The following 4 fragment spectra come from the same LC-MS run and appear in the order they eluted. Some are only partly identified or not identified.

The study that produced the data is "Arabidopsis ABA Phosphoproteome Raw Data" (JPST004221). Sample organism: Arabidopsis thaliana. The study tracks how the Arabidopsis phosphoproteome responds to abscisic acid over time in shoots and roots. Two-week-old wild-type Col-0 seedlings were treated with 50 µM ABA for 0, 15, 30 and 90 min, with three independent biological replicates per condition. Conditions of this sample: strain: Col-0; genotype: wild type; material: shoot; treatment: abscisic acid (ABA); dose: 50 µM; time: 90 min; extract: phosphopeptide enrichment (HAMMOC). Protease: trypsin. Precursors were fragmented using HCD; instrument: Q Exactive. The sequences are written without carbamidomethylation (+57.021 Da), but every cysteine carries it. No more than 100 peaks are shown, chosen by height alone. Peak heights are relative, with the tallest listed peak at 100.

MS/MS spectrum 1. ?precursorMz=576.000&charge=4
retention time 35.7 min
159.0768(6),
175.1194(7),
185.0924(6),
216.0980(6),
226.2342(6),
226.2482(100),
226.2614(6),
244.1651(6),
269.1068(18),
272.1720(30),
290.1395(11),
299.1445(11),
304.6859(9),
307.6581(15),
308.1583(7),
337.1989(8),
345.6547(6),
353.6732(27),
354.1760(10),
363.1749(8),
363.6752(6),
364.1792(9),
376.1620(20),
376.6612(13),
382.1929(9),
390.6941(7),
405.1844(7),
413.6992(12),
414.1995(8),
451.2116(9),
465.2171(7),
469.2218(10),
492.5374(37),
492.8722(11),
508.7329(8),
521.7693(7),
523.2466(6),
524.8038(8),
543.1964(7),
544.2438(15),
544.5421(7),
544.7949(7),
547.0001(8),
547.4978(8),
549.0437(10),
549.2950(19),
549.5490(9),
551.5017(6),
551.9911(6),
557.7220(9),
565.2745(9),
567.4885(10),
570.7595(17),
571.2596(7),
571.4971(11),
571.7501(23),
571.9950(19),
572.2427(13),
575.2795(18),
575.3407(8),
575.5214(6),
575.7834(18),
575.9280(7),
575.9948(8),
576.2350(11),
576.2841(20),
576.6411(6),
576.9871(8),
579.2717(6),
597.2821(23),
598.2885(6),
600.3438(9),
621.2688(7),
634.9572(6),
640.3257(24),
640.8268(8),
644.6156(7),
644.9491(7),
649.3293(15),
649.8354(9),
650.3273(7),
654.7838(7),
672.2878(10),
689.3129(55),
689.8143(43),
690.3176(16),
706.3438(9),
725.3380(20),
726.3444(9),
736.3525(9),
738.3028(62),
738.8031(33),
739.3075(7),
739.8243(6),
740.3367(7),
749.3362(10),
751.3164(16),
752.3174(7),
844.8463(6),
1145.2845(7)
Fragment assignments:
ion	m/z
y1	175.12
y2	272.17
y5	706.34
y5^2	353.67
y8^2	570.76
y11^2	738.30
y11^3	492.54
b2	269.11
b3	382.19
b4	469.22
b5	597.28
b5^2	299.14
b6	725.34
b6^2	363.17
b7^2	413.70
y5-17	689.31
y5-98^2	304.69
y8-98^2	521.77
b3-18	364.18
b4-18	451.21
b5-18	579.27
b5-18^2	290.14
b7-17^2	405.18
b10-18^2	572.24
b13-98^2	749.34
parent-98^4	551.50
parent-18^4	571.50
parent-17^4	571.75
int(SQ)	216.10
y5^2+i	354.18
b6^2+i	363.68
b7^2+i	414.20
y11^3+i	492.87
y8^2+i	571.26
b5+i	598.29
y5-17+i	690.32
b6+i	726.34
y11^2+i	738.80
y11^2+2i	739.31
Peptide: HMLSQQTPGT(+79.97)PRT(+79.97)PRT(+79.97)PR (0.98)
Calculated mass: 2299.9688 Da | Explained intensity: 46% | Cleavages seen: 10 of 17 | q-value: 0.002

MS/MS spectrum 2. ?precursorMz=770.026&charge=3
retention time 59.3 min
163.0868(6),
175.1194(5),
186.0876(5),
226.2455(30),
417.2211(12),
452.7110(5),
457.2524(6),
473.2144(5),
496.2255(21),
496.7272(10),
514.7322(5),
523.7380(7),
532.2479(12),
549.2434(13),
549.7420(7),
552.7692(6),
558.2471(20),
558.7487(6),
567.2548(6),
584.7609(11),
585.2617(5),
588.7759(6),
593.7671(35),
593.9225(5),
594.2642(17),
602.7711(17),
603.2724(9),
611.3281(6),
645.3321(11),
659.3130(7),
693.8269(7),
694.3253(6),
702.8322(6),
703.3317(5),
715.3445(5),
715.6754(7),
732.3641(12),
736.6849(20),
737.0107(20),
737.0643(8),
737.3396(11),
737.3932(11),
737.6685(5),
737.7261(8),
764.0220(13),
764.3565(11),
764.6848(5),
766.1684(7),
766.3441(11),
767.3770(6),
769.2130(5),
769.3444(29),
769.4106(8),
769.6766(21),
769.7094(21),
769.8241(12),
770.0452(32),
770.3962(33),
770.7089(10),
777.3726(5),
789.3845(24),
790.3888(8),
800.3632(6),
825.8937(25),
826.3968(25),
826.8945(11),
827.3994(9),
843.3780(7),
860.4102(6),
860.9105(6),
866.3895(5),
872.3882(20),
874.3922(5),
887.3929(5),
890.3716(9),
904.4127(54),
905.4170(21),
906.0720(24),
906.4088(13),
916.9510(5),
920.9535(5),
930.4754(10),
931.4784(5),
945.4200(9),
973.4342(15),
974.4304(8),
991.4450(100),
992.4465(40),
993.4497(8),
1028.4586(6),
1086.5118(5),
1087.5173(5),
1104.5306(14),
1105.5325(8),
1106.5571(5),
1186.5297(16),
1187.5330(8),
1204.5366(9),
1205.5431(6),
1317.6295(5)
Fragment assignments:
ion	m/z
y1	175.12
y3	417.22
y4	532.25
y5	645.33
y6	732.36
y7	789.38
y8	904.41
y8^2	452.71
y9	991.45
y9^2	496.23
y10	1104.53
y10^2	552.77
b8	945.42
b8^2	473.21
b9^2	523.74
b10^2	567.25
b11	1204.54
b11^2	602.77
b12	1317.63
b12^2	659.31
b13^2	702.83
y6-17	715.34
y8-17	887.39
y9-18	973.43
y10-18	1086.51
b9-18	1028.46
b9-18^2	514.73
b10-18^2	558.25
b11-98	1106.56
b11-18	1186.53
b11-18^2	593.77
b13-18^2	693.83
parent-18^3	764.02
y9^2+i	496.73
b10-18^2+i	558.75
b11-18^2+i	594.26
b11^2+i	603.27
b13-18^2+i	694.33
b13^2+i	703.33
parent-18^3+i	764.36
parent-18^3+2i	764.68
y7+i	790.39
y8+i	905.42
y9-18+i	974.43
y9+i	992.45
y9+2i	993.45
y10-18+i	1087.52
y10+i	1105.53
b11-18+i	1187.53
b11+i	1205.54
Peptide: LTNQHS(+79.97)LATSALSN(+0.98)GSLDNQR (0.90)
Calculated mass: 2307.0492 Da | Explained intensity: 53% | Cleavages seen: 12 of 20

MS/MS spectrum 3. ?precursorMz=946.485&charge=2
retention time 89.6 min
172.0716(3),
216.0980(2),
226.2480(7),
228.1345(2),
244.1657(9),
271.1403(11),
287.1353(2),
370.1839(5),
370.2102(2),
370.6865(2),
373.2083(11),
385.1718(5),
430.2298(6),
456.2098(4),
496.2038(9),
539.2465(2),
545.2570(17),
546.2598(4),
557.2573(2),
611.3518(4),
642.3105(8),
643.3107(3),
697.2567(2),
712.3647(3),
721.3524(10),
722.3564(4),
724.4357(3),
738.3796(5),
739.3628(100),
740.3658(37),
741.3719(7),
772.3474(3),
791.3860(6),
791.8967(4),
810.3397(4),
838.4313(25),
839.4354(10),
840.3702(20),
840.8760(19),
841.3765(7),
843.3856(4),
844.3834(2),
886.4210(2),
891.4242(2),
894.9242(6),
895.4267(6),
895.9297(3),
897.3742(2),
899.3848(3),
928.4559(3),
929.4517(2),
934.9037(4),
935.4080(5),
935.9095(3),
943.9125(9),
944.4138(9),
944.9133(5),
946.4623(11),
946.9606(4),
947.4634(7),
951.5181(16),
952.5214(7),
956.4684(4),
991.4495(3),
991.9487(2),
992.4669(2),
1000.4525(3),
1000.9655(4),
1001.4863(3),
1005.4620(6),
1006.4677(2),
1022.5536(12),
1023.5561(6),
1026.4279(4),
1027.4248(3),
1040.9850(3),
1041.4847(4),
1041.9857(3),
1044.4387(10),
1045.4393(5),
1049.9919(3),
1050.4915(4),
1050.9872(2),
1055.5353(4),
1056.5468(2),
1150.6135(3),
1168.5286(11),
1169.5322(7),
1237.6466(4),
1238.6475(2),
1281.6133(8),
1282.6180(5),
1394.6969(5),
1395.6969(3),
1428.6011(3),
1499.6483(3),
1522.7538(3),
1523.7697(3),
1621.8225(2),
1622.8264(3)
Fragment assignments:
ion	m/z
y3	373.21
y7	891.42
y8	1005.46
y9	1168.53
y10	1281.61
y11	1394.70
y12	1522.75
y13	1621.82
b2	172.07
b3	271.14
b4	370.21
b6	611.35
b7	724.44
y8+i	1006.47
y9+i	1169.53
y10+i	1282.62
y11+i	1395.70
y12+i	1523.77
y13+i	1622.83
Peptide: NGVVQLIYNN(+0.98)QFQPEK (0.90); NGVVQLIYN(+0.98)NQFQPEK (0.05)
Localization is not certain.
Calculated mass: 1890.9476 Da | Explained intensity: 14% | Cleavages seen: 9 of 15 | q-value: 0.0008

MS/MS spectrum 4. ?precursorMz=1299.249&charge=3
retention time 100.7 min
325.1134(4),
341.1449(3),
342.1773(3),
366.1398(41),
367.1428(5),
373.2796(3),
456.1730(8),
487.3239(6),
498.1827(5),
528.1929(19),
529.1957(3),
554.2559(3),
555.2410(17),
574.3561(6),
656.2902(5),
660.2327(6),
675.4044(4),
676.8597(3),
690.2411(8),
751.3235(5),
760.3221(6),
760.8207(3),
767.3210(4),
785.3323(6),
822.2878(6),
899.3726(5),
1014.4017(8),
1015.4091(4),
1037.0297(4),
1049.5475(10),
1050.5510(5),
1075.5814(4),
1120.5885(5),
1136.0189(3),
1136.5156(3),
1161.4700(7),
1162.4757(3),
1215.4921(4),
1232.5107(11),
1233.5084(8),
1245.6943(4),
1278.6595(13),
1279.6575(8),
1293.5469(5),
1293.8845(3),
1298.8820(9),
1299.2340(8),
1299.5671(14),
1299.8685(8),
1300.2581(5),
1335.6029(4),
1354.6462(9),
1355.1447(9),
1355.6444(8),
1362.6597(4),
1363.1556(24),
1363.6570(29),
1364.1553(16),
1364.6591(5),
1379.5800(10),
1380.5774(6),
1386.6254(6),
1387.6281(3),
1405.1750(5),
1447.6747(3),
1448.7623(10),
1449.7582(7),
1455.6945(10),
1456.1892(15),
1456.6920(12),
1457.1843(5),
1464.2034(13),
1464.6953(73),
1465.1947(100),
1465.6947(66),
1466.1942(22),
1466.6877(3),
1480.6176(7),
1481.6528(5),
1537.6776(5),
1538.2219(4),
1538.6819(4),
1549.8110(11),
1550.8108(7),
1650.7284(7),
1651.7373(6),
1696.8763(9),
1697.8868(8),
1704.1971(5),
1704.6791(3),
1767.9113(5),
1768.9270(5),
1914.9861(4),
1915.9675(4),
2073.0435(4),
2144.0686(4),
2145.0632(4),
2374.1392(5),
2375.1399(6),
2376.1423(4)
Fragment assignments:
ion	m/z
y3	373.28
y4	487.32
y5	574.36
y6	675.40
y11	1075.58
y13	1245.69
y26^2	1362.66
b6	554.26
Peptide: PQSPSGYS(+79.97)CKNPDQVTENDFAFTGLGTAGNTSNIIK (0.50); PQSPSGYSCKNPDQVT(+79.97)ENDFAFTGLGTAGNTSNIIK (0.15); PQSPSGY(+79.97)SCKNPDQVTENDFAFTGLGTAGNTSNIIK (0.10); PQS(+79.97)PSGYSCKNPDQVTENDFAFTGLGTAGNTSNIIK (0.10)
Localization is not certain.